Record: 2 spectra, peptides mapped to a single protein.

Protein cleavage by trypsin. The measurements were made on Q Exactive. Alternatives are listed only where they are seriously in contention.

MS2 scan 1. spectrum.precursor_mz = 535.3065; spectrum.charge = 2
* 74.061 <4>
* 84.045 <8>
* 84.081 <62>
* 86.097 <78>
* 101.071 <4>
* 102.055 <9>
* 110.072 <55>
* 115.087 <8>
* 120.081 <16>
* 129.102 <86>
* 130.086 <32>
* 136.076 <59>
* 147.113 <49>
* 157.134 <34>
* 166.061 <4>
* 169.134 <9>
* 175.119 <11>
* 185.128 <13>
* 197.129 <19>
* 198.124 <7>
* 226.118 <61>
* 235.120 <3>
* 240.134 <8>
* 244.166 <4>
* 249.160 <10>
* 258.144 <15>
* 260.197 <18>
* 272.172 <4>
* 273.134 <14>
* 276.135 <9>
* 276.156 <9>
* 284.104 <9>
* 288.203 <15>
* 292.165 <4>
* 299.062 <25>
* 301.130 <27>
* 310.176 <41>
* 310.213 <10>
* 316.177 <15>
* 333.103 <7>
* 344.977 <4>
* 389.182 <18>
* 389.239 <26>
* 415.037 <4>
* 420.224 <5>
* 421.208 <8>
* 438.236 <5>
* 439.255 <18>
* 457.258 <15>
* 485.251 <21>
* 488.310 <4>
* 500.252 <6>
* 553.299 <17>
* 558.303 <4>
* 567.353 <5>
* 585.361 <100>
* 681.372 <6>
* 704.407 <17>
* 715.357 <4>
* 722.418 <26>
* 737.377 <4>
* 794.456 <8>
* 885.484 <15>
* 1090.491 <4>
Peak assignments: 147.11 = y1 +K, 276.16 = y2 +E, 389.24 = y3 +L, 488.31 = y4 +V, 585.36 = y5 +P, 722.42 = y6 +H, 885.48 = y7 +Y, 185.13 = b2 +AL, 485.25 = b4 +YH, 681.37 = b6 +PV, 794.46 = b7 +L, 129.10 = y1-H2O, 130.09 = y1-NH3, 258.14 = y2-H2O, 567.35 = y5-H2O, 704.41 = y6-H2O, 157.13 = a2, 457.26 = a4, 169.13 = PV-CO internal, 197.13 = PV internal, 235.12 = HP internal, 273.13 = YH-CO internal, 301.13 = YH internal, 310.21 = PVL internal, 439.26 = PVLE internal, 84.05 = imm(E-H2O), 84.08 = imm(K-NH3), 86.10 = imm(L/I), 102.06 = imm(E), 110.07 = imm(H), 136.08 = imm(Y)
Top hit: ALYHPVLEK
Conf.: 99%

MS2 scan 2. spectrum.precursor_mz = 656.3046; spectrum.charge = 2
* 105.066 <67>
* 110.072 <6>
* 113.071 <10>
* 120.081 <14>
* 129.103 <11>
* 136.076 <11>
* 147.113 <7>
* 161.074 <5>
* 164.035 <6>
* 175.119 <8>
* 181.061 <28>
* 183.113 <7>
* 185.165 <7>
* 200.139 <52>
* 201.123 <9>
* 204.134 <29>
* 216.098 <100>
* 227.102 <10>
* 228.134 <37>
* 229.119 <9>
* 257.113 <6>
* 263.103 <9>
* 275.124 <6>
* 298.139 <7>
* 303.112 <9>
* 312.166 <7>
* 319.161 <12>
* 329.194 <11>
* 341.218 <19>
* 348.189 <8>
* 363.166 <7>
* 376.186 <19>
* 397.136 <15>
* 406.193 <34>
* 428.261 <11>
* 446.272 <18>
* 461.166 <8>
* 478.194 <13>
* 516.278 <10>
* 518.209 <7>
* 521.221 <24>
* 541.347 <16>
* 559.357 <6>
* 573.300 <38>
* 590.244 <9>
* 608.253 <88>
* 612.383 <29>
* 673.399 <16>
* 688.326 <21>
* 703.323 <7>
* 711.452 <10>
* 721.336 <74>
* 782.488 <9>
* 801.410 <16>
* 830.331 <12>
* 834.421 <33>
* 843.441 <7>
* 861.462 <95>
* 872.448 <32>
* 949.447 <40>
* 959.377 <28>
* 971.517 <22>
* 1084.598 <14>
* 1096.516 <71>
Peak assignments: 147.11 = y1 +K, 204.13 = y2 +G, 319.16 = y3 +D, 406.19 = y4 +S, 521.22 = y5 +D, 608.25 = y6 +S, 721.34 = y7 +I, 834.42 = y8 +I, 949.45 = y9 +D, 1096.52 = y10 +F, 216.10 = b2 +SQ, 363.17 = b3 +F, 478.19 = b4 +D, 129.10 = y1-H2O, 590.24 = y6-H2O, 703.32 = y7-H2O, 461.17 = b4-NH3, 183.11 = IS-H2O internal, 201.12 = IS internal, 229.12 = DI internal, 263.10 = FD internal, 376.19 = FDI internal, 120.08 = imm(F)
Top hit: SQFDIISDSDGK
Conf.: 99%
Probably co-isolated: NIIVAIDGPAGSGK (2+, m/z 656.37): 228.13 = b2, 341.22 = b3, 348.19 = y4, 516.28 = y6, 573.30 = y7, 688.33 = y8, 801.41 = y9, 872.45 = y10, 971.52 = y11, 1084.60 = y12

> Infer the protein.
NYN domain-containing protein (TPHV1_20236, A0A0B7GSS7, Treponema phagedenis).

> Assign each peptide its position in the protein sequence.
SQFDIISDSDGK (7-18), ALYHPVLEK (42-50).

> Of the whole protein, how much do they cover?
Out of 212 residues, 21; that is 10%.